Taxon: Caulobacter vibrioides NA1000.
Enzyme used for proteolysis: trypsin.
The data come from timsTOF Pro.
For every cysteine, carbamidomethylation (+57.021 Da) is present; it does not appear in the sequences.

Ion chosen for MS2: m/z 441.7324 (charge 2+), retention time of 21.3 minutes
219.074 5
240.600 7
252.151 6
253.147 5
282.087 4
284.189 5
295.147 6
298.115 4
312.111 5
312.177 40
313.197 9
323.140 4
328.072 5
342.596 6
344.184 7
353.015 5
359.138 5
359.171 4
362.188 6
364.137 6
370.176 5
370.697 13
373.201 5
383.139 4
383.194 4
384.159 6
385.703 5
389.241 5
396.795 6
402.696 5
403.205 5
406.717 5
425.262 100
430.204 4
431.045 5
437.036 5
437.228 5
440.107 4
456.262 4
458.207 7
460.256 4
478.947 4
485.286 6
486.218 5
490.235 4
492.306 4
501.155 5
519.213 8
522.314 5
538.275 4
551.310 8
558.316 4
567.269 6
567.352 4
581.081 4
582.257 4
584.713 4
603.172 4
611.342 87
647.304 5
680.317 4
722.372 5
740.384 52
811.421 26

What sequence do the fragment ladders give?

The precursor's neutral mass is 881.450 Da, given m/z 441.7324 and charge 2+.

Stepping through the y ions from the C-terminus, beginning from water plus a proton (19.018):
y2 312.177: +293.159 = a gap (could be H + R, in either order)
y3 425.262: +113.085 = L/I
y4 611.342: +186.080 = W
y5 740.384: +129.042 = E
y6 811.421: +71.037 = A
Last y -> MH+ (whole peptide): 71.04 = A

Result: AAEWL[gap 293.159], incomplete where a mass is shown. L stands for leucine or isoleucine, which have the same mass.

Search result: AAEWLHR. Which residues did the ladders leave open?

- HR: calculated 293.160, observed 293.159
Whole peptide: calculated 881.451 Da, measured 881.450.

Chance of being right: 99%
Labelled peaks: 312.177 is y2+, 370.697 is y5++, 425.262 is y3+, 437.228 is internal WLH, 458.207 is b4+, 611.342 is y4+, 722.372 is y5-H2O+, 740.384 is y5+, 811.421 is y6+